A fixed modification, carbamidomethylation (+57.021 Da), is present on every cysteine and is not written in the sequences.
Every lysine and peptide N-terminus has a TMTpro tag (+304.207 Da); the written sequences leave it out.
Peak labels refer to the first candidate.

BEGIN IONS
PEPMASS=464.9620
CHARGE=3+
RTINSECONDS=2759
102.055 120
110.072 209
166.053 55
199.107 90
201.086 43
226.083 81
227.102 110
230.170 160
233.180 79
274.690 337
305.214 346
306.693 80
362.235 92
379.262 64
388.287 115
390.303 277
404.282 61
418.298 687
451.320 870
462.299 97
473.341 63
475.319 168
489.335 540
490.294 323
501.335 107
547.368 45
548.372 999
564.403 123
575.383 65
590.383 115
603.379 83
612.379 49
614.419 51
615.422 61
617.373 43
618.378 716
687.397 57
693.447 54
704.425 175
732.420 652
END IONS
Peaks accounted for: 451.320 -> y1 +K, 548.372 -> y2 +P, 274.690 -> y2 2+, 418.298 -> b1 +I, 489.335 -> b2 +A, 618.378 -> b3 +E, 732.420 -> b4 +N, 390.303 -> a1, 590.383 -> a3, 704.425 -> a4, 201.086 -> int. AE, 102.055 -> imm E, 305.214 -> whole tag
Best candidate: IAENLPK
P(correct): 98%
Other contenders: -
Share of listed intensity explained: 69%
Bond coverage: 6 of 6
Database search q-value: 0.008
Taxon: Homo sapiens
Measured neutral mass: 1391.864 Da
Order not shown by the fragments: none

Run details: The biological material was derived from Homo sapiens. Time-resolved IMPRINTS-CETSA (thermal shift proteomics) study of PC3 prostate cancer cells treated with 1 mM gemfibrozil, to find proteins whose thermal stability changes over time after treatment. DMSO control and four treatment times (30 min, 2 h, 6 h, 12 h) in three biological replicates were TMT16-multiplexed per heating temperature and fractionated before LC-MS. Proteolysis: trypsin. Instrument: Q Exactive (fragmentation by HCD).